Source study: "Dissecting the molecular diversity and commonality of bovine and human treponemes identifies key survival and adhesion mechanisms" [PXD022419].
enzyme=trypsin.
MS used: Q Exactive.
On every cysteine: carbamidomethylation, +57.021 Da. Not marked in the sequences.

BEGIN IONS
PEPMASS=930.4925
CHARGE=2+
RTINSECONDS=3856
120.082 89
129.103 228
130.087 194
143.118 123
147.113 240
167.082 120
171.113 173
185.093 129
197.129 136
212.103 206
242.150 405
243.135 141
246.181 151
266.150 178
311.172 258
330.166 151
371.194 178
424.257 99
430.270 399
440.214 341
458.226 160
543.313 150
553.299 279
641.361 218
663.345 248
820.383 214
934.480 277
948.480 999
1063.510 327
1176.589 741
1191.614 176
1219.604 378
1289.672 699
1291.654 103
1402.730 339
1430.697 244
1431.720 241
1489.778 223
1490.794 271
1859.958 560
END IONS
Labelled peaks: {"147.113": "y1", "246.181": "y2", "430.270": "y4", "641.361": "y6", "1063.510": "y10", "1176.589": "y11", "1289.672": "y12", "1402.730": "y13", "1489.778": "y14", "242.150": "b3", "371.194": "b4", "458.226": "b5", "934.480": "b9", "1219.604": "b12", "1430.697": "b14", "129.103": "y1-H2O", "130.087": "y1-NH3", "440.214": "b5-H2O", "553.299": "b6-H2O", "143.118": "int GI-CO", "167.082": "int PS-H2O", "171.113": "int GI", "185.093": "int PS", "212.103": "int PN", "243.135": "int IE", "330.166": "int IES"}
Hits:
1. AGIESIIIDGVEPNPSVK, carrying a sodium ion in place of a proton (+21.982 Da) at an undetermined site	good
Measured neutral mass: 1858.970 Da